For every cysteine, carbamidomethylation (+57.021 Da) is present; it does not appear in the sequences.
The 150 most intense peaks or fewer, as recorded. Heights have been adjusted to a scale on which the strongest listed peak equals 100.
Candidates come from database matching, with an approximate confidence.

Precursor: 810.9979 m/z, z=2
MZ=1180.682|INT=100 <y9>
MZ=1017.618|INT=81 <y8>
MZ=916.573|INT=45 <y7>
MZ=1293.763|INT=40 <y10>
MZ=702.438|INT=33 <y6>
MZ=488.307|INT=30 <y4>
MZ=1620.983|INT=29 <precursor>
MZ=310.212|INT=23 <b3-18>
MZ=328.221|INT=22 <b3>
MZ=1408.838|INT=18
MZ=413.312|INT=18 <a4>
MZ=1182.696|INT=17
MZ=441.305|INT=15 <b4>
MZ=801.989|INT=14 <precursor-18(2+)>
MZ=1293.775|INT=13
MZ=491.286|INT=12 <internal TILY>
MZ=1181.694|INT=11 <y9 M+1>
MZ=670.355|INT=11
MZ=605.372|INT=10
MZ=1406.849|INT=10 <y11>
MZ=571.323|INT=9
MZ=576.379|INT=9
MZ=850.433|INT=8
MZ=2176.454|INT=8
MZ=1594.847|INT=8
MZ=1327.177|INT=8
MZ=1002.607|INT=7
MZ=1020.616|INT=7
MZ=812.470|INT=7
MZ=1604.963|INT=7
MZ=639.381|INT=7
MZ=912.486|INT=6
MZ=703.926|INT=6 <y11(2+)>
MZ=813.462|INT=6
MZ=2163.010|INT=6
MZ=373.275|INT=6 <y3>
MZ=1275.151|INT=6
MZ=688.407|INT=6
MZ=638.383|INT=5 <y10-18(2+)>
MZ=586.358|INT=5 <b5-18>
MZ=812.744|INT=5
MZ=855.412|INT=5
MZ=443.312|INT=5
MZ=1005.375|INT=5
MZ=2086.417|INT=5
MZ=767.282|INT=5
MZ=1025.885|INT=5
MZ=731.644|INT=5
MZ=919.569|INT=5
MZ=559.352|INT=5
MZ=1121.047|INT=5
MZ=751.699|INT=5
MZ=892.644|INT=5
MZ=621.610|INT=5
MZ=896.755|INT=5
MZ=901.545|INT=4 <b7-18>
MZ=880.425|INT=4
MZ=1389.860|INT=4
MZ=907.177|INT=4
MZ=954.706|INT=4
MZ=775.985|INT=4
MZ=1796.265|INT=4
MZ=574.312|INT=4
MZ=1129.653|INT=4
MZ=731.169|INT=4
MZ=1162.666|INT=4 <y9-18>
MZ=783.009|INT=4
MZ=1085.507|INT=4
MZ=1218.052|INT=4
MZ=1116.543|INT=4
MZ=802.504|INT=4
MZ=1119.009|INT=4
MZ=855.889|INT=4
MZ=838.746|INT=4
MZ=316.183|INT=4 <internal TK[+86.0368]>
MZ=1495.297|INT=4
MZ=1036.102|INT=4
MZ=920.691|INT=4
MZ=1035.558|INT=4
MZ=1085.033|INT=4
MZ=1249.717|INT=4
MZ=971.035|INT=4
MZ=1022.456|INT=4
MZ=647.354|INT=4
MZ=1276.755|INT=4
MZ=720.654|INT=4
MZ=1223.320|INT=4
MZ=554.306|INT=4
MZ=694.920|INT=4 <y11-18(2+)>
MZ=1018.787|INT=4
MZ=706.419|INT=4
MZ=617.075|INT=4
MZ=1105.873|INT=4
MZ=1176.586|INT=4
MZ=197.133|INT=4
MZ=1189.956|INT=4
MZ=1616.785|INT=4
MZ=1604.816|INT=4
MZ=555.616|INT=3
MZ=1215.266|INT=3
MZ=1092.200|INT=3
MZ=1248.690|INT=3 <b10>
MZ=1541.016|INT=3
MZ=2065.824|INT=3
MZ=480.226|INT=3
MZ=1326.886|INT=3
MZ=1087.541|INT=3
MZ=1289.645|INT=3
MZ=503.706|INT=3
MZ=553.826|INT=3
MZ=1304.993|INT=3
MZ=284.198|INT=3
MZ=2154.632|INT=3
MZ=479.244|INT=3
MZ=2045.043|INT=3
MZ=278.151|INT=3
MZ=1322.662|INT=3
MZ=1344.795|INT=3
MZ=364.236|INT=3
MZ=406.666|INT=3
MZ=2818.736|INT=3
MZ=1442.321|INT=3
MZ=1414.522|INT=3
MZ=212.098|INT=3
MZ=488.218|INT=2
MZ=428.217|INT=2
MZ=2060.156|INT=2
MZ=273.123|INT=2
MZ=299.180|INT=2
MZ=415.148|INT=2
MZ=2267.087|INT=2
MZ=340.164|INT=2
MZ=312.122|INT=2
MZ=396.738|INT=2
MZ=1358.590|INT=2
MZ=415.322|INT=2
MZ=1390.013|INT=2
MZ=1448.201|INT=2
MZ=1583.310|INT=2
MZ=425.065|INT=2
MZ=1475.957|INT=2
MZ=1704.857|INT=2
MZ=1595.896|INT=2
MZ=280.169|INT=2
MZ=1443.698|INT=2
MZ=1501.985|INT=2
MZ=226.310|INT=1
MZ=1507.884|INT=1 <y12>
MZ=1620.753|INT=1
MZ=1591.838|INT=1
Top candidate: LTILYTK[+86.0368]TLDILK
Reliability: 90%
Calculated monoisotopic mass: 1619.9750 Da | Error: +3.9 ppm | Share of listed intensity explained: 50% | Bond coverage: 9 of 12 | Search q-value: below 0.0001 | Species: Mus musculus

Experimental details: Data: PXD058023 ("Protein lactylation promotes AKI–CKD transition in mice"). Species: Mus musculus. Recorded for this sample: material: kidney. The proteins underwent trypsin digestion. Mass spectrometer: timsTOF Pro. Multiply charged fragments may be listed at their singly charged m/z, since the data were charge-deconvoluted.